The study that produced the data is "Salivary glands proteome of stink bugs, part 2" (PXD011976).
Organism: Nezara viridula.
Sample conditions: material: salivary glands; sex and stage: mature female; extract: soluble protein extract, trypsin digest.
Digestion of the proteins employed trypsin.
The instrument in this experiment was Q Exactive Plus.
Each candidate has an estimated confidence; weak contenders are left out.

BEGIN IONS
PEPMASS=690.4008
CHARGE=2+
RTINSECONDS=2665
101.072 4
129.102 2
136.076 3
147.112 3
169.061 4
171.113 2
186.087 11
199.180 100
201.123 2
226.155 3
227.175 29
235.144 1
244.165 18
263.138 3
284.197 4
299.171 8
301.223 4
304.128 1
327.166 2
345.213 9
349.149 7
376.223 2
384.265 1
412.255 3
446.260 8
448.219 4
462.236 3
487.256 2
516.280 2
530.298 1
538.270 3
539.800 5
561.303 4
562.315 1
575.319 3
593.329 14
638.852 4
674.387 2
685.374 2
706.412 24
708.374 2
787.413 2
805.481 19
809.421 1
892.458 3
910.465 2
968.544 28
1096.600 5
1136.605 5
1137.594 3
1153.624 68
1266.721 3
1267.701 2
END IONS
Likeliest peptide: LIGQYVLFTTPK, probability 0.99
Chemical formula: C67H106N14O17
Monoisotopic mass: 1378.7860 Da
Mass error: +0.7 ppm
Matched intensity: 89%
Cleavages seen: 10 of 11
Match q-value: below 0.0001
Residues the ladder does not order: none
Annotated peaks:
* 147.112 = y1
* 244.165 = y2
* 345.213 = y3
* 446.260 = y4
* 593.329 = y5
* 706.412 = y6
* 805.481 = y7
* 968.544 = y8
* 1096.600 = y9
* 1153.624 = y10
* 227.175 = b2
* 284.197 = b3
* 412.255 = b4
* 575.319 = b5
* 674.387 = b6
* 129.102 = y1-H2O
* 226.155 = y2-H2O
* 539.800 = y9-H2O²⁺
* 1136.605 = y10-NH3
* 199.180 = a2
* 171.113 = int(IG)
* 186.087 = int(GQ)
* 235.144 = int(YV-CO)
* 263.138 = int(YV)
* 299.171 = int(IGQ)
* 349.149 = int(GQY)
* 376.223 = int(YVL)
* 448.219 = int(GQYV)
* 462.236 = int(IGQY)
* 101.072 = immonium Q
* 136.076 = immonium Y